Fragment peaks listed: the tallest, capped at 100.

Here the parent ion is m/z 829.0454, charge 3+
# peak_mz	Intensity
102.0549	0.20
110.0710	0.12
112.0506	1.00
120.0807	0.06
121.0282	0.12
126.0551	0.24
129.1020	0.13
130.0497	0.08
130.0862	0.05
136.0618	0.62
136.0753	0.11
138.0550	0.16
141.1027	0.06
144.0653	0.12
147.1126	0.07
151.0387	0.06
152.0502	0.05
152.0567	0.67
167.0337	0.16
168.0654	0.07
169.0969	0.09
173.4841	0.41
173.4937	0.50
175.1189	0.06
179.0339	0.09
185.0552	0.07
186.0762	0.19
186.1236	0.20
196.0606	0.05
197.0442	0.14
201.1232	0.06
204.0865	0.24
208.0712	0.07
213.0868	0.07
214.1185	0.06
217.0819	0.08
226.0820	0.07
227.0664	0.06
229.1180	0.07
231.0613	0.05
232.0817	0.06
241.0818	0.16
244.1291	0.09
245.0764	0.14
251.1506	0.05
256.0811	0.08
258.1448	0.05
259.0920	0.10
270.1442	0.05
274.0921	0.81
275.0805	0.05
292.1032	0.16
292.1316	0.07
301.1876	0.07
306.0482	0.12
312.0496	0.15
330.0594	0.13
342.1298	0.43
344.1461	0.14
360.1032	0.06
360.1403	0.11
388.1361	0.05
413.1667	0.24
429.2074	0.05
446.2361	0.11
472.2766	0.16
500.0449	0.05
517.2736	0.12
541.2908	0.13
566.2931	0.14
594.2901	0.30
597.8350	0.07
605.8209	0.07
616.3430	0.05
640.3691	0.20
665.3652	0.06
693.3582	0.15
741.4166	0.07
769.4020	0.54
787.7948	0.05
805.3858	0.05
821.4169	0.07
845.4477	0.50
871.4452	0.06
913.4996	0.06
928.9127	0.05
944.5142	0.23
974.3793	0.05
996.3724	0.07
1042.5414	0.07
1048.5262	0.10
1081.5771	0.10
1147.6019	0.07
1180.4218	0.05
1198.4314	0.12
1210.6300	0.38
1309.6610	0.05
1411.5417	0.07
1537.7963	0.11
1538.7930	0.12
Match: VEDLHVGATVAPSSR plus O-linked sugar of composition HexNAc1Hex1NeuAc2 (+947.323 Da), site not determined
Estimated probability: 90%
Lower-ranked matches: nothing close
Assignments: y1 175.1189; y4 446.2361; y5 517.2736; y6 616.3430; y9 845.4477; y10 944.5142; y11 1081.5771; y11^2 541.2908; y12^2 597.8350; b2 229.1180; b3 344.1461; b5 594.2901; b6 693.3582; b8 821.4169; y4-17 429.2074; a2 201.1232; a5 566.2931; a6 665.3652; oxonium HexNAc fragment 138.0550; oxonium HexNAc fragment 144.0653; oxonium HexNAc-2H2O 168.0654; oxonium HexNAc-H2O 186.0762; oxonium HexNAc 204.0865; oxonium NeuAc-H2O 274.0921; oxonium NeuAc 292.1032; Y0^2 769.4020; Y0 1537.7963; immonium E 102.0549; immonium H 110.0710; Y0+i 1538.7930

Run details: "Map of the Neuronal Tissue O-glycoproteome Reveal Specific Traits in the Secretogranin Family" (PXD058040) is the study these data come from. The sample was sourced from Homo sapiens. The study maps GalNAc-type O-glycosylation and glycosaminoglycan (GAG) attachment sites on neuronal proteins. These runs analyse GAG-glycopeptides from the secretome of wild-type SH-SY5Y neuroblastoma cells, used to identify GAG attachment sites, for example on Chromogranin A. Recorded for this sample: strain: SH-SY5Y; material: conditioned culture medium (secretome); genotype: wild type; medium: serum-free RPMI. Protease: trypsin. Spectra from Orbitrap Fusion, fragmentation method HCD.